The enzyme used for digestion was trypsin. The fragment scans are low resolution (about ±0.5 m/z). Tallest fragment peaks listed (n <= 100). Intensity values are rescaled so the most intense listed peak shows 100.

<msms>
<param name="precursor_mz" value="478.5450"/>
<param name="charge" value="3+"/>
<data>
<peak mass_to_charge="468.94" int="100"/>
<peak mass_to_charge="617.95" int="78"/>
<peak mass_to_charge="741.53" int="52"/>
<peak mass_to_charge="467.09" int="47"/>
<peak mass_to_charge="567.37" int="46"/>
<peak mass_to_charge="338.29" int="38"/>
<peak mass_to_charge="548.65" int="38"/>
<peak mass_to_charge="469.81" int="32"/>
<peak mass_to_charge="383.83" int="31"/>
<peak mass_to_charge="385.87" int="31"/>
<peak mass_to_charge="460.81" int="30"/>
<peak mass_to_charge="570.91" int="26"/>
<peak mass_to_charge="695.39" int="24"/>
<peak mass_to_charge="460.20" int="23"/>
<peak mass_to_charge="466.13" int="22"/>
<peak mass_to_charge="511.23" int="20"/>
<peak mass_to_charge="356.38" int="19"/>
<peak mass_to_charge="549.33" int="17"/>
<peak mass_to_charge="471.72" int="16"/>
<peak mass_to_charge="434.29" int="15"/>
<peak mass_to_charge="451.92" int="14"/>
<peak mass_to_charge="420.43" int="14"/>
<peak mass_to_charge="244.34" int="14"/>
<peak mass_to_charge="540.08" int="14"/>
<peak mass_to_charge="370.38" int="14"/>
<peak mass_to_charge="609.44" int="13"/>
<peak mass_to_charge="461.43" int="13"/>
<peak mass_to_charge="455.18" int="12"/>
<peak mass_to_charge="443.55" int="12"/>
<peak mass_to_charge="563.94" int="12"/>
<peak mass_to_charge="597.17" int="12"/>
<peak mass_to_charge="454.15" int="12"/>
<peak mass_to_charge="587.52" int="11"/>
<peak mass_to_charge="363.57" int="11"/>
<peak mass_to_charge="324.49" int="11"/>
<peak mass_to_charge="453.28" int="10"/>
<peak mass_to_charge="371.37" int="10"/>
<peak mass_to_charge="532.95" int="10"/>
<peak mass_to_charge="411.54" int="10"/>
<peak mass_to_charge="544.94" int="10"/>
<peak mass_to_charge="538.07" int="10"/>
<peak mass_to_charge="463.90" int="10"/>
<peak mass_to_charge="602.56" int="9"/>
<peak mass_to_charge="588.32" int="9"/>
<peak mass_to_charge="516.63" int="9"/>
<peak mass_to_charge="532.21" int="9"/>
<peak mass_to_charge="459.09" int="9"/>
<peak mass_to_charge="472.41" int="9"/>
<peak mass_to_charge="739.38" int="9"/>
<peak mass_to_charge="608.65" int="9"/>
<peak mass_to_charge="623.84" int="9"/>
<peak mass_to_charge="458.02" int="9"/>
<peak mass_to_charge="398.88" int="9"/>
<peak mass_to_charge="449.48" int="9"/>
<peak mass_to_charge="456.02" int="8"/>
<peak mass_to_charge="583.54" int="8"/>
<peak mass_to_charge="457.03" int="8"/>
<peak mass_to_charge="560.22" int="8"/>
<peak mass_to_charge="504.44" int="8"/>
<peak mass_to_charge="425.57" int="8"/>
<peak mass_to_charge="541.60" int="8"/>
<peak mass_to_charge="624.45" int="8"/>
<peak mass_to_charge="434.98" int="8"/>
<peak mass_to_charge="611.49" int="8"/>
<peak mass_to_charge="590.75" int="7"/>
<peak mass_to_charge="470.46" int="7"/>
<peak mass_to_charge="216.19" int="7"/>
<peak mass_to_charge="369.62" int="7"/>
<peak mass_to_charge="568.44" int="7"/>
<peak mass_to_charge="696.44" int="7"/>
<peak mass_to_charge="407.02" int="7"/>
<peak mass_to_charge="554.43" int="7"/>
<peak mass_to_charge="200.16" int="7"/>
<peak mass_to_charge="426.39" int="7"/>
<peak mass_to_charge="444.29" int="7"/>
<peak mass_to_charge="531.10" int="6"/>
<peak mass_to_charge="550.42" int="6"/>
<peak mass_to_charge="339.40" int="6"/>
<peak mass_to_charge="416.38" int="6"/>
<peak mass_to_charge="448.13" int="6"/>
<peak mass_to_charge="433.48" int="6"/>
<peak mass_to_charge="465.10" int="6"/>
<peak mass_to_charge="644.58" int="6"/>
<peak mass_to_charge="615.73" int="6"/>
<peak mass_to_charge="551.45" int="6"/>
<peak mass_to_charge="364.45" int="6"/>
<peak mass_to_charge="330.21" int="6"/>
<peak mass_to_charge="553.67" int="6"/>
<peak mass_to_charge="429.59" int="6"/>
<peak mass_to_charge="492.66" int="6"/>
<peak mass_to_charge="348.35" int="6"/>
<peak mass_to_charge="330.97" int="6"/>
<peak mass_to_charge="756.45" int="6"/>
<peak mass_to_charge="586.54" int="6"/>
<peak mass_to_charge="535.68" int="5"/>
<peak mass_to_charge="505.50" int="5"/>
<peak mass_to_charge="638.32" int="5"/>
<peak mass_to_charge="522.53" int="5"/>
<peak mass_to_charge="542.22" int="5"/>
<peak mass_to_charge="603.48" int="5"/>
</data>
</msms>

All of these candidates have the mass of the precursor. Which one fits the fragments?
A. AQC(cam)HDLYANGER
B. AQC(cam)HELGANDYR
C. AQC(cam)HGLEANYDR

The answer is B. Matched b and y ions per candidate: 7 for A, 15 for B and 11 for C.

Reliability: confident
Matched peaks: 617.95 is y10^2 | 567.37 is y4 | 338.29 is y2 | 548.65 is b10^2 | 695.39 is y6 | 434.29 is b8^2 | 370.38 is b6^2 | 453.28 is y3 | 538.07 is y9^2 | 739.38 is b6 | 398.88 is b7^2 | 568.44 is y4 13C | 696.44 is y6 13C | 200.16 is b2 | 638.32 is y5